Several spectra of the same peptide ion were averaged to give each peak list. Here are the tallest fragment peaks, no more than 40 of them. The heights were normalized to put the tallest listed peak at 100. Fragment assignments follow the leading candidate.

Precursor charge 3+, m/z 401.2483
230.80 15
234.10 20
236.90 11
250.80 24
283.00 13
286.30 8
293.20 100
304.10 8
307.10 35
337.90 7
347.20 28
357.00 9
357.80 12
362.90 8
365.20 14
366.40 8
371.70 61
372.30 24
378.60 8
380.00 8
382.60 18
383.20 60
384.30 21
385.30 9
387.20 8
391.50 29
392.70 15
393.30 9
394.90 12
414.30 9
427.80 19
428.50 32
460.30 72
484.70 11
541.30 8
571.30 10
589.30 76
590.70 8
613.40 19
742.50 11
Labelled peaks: 234.10 y2 +SK | 347.20 y3 +I | 460.30 y4 +L | 230.80 y4++ | 589.30 y5 +E | 304.10 b2 +FR | 250.80 b4++ +VP | 613.40 b5 +I | 307.10 b5++ | 742.50 b6 +E | 371.70 b6++ | 428.50 b7++ +L | 484.70 b8++ +I | 362.90 b6-H2O++
Putative IDs:
- FRVPIELISK | 99%
PTMs: none
Theoretical neutral mass: 1200.7230 Da
Intensity explained: 48%
Protein match: Abhydrolase domain-containing protein C22H12.03 (SPAC22H12.03, O94437)
Location: 185-194

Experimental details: Material from Schizosaccharomyces pombe was analysed. Fragmentation: CID. MS2 resolution: low (0.5 m/z tolerance).